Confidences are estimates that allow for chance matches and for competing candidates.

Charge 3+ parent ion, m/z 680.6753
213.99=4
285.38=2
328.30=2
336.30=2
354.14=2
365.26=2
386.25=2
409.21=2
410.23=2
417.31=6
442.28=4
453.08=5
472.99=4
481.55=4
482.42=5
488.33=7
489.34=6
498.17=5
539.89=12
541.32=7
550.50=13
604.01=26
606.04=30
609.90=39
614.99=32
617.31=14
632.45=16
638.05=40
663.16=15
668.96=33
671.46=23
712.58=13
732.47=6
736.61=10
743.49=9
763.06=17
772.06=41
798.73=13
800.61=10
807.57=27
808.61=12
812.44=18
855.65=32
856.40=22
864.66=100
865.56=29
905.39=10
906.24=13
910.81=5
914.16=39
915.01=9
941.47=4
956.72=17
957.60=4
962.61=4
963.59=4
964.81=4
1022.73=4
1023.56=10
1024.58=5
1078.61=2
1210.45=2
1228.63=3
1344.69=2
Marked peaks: b3 (213.99); y7++ (417.31); y4 (488.33); b6 (498.17); b11++ (539.89); y9++ (550.50); y10-H2O++ (606.04); y16+++ (609.90); y10++ (614.99); y5 (617.31); b14++ (712.58); y6 (732.47); y12++ (736.61); y13-H2O++ (763.06); y13++ (772.06); y14-H2O++ or y14-NH3++ (798.73); y14++ (807.57); b9 (812.44); y15-H2O++ (855.65); y15++ (864.66); y16-NH3++ or y16-H2O++ (905.39); y16++ (914.16); b10 (941.47); y8 (962.61); b11 (1078.61); y10 (1228.63)
Likeliest peptide: GGVVNAAKDEHETDEKRGK (0.99)
Mods: none
Chemical formula: C83H138N28O32
Monoisotopic mass: 2039.0032 Da
Intensity explained: 58%
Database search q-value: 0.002
Protein's organism: Mus musculus
Observed mass: 2039.004 Da
Order taken from the database: G1-V3, K8-D9, K16-K19

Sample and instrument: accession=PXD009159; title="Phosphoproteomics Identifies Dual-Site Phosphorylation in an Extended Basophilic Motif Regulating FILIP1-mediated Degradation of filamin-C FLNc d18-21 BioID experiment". Taxonomy: Mus musculus. Experimental condition: strain: C2; material: myotubes; treatment: electrical pulse stimulation 4 h; time: differentiation day 4; extract: streptavidin pull-down of biotinylated proteins; mixed conditions: BirA* control, BirA*-FLNc d18-21 with biotin, BirA*-FLNc d18-21 without biotin. Proteins were subjected to digestion with trypsin. Spectrometer: LTQ Orbitrap Elite. Fragment m/z values are accurate only to about 0.5.